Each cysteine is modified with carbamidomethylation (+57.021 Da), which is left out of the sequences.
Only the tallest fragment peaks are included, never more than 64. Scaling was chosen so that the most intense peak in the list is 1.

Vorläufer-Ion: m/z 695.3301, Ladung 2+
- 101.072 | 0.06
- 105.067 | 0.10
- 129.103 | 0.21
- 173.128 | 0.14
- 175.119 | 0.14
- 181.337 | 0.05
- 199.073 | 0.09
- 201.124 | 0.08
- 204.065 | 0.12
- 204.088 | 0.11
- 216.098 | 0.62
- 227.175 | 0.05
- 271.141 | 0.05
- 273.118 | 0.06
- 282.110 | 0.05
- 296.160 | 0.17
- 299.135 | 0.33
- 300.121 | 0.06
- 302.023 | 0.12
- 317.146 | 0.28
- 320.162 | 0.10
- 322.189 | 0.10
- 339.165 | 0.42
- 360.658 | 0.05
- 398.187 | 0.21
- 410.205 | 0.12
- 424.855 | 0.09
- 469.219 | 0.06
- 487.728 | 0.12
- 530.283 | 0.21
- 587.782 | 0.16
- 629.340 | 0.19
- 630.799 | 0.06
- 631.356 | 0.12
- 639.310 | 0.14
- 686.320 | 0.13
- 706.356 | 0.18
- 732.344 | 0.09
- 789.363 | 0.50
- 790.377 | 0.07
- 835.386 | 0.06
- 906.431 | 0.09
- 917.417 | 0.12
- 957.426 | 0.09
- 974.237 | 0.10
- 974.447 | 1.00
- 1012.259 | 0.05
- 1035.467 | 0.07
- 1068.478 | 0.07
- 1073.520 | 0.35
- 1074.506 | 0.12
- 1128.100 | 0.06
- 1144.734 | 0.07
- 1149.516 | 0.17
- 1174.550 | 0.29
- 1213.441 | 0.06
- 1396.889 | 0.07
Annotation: 175.119 y1 +R | 322.189 y2 +F | 530.283 y4 +AH | 732.344 y6 +SD | 789.363 y7 +G | 917.417 y8 +Q | 974.447 y9 +G | 487.728 y9^2 | 1073.520 y10 +V | 1174.550 y11 +T | 587.782 y11^2 | 216.098 b2 +SQ | 317.146 b3 +T | 1068.478 b11 | 957.426 y9-NH3 | 199.073 b2-NH3 | 299.135 b3-H2O | 300.121 b3-NH3 | 686.320 precursor-H2O^2 | 173.128 internal TV-CO | 201.124 internal TV | 273.118 internal QGS | 101.072 immonium Q
Peptide call: SQTVGQGSDAHFR
Chance of being right: 0.99
Modified residues: none; Formula: C57H88N20O21; Monoisotopic mass: 1388.6433 Da; Mass error: +1.7 ppm; Intensity explained: 58%; Bond coverage: 9 of 12; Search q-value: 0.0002; Species: Homo sapiens; Observed mass: 1388.646 Da; Order not shown by the fragments: S1-Q2, S8-D9, A10-H11

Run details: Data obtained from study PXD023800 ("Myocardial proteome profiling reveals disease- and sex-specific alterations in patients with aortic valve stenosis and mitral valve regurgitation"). This sample is of Homo sapiens origin. Experimental condition: run type: pooled QC; method: Q Exactive HF-X, label-free data-dependent acquisition, unfractionated. The proteins underwent trypsin digestion. Peptide fragmentation: HCD.